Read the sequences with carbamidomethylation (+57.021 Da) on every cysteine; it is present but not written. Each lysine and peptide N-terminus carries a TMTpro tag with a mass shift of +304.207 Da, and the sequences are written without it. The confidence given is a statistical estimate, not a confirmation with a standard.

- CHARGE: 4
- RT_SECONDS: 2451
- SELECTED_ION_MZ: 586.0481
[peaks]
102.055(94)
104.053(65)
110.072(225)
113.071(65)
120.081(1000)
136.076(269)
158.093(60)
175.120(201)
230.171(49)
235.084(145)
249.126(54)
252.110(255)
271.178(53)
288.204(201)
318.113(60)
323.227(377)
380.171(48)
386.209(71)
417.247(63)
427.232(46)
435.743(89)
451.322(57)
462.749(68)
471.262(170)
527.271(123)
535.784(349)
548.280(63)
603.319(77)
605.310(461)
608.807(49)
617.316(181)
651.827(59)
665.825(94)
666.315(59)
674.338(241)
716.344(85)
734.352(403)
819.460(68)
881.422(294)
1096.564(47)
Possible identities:
  NHQSVAEYNIFEGMELR	0.99
Mods: only the fixed ones; Elemental formula: C96[13C]7H158N26[15N]2O32S; Explained intensity: 78%; Bonds covered: 12 of 16; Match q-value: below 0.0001; Protein's organism: Mus musculus; Measured neutral mass: 2340.163 Da; Order taken from the database: N1-S4, G13-M14
Interpreted peaks:
120.081,immonium F
605.310,y5
734.352,y6
535.784,b7 2+
881.422,y7
136.076,immonium Y
674.338,b9 2+
110.072,immonium H
175.120,y1
288.204,y2
617.316,b8 2+
471.262,b6 2+
527.271,b7-NH3 2+
102.055,immonium E
665.825,b9-NH3 2+
435.743,b5 2+
716.344,y6-H2O
386.209,b4 2+
462.749,b6-NH3 2+
104.053,immonium M
417.247,y3
318.113,EGM internal
158.093,y1-NH3
271.178,y2-NH3
608.807,b8-NH3 2+
427.232,b5-NH3 2+

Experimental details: The sample was prepared from Mus musculus. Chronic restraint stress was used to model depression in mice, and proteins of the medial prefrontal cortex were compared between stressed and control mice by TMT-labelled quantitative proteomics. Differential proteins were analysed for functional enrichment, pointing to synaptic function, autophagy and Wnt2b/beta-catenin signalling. Sample details: material: medial prefrontal cortex. Enzymatic digestion was performed using trypsin. Spectra were acquired on Orbitrap Fusion Lumos.